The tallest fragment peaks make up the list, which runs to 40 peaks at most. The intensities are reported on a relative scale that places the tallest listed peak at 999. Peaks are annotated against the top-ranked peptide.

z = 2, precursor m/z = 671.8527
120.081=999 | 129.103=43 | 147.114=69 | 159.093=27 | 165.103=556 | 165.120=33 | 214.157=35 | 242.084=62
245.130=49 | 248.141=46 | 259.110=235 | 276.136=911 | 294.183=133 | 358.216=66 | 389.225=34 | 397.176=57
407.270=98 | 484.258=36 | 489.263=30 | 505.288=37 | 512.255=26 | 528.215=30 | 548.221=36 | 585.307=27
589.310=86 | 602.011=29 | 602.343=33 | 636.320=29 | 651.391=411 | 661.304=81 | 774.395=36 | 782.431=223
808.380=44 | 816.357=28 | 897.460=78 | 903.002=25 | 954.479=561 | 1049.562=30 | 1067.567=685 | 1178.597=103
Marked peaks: y1 +K (147.114), y2 +F (294.183), y3 +L (407.270), y5 +PF (651.391), y6 +M (782.431), y7 +D (897.460), y8 +G (954.479), y9 +I (1067.567), b2 +FQ (276.136), b3 +I (389.225), y1-H2O (129.103), y9-H2O (1049.562), y10-NH3 (1178.597), y10-H2O++ (589.310), b2-NH3 (259.110), a2 (248.141), internal PF (245.130), internal PFL (358.216), internal PFLF (505.288), imm(F) (120.081)
Possible peptides:
* FQIGDMPFLFK - 99%
Modified residues: none | Monoisotopic mass: 1341.6791 Da | Error: +8.7 ppm | Explained intensity: 80% | Cleavages seen: 8 of 10 | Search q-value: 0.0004 | Order not fixed by the main ion series: F1-Q2, P7-F8

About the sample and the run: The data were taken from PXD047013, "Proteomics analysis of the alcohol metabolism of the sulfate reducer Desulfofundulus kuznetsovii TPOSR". The biological material was derived from Desulfofundulus sp. TPOSR. Sample details: strain: TPOSR (DSM 110707); genome: GCF_011393055.1; material: cells; treatment: methanol (20 mM) as electron donor; time: mid-exponential phase. Cleaved with trypsin. Peptides were fragmented with HCD and the spectra were recorded on Orbitrap Exploris 480.